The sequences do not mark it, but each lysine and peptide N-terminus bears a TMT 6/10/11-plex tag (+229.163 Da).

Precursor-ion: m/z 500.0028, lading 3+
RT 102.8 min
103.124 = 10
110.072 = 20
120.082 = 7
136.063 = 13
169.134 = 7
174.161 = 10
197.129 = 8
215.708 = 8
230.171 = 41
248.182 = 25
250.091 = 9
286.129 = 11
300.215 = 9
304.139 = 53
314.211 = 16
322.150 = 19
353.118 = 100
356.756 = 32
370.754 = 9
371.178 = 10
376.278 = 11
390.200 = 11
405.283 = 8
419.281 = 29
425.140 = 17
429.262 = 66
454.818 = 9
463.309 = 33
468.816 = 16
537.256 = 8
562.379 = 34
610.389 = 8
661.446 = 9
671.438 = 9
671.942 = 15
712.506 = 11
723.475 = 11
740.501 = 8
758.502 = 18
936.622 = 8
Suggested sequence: RIQLPVVSK
Posterior probability: 99%
Modified residues: only the fixed ones; Formula: C63[13C]8H126N16[15N]2O16; Theoretical neutral mass: 1496.9808 Da; Precursor error: +3.8 ppm; Backbone bonds with an ion: 6 of 8; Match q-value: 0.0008; Precursor neutral mass: 1496.987 Da; Termini: one end was not made by the enzyme; Order not fixed by the main ion series: R1-Q3
Fragment ions: y1 376.278; y2 463.309; y3 562.379; y4 661.446; y5 758.502; b3(2+) 314.211; b4 740.501; b4(2+) 370.754; b5(2+) 419.281; b6 936.622; b6(2+) 468.816; b3-NH3 610.389; b4-NH3 723.475; a4 712.506; tag ion 230.171

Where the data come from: Sample species: Homo sapiens. Sample conditions: strain: SK-MEL-28; material: cultured cells; extract: MHC class I immunoprecipitated peptides. Digestion of the proteins employed trypsin. Instrument = Q Exactive HF; fragmentation = HCD.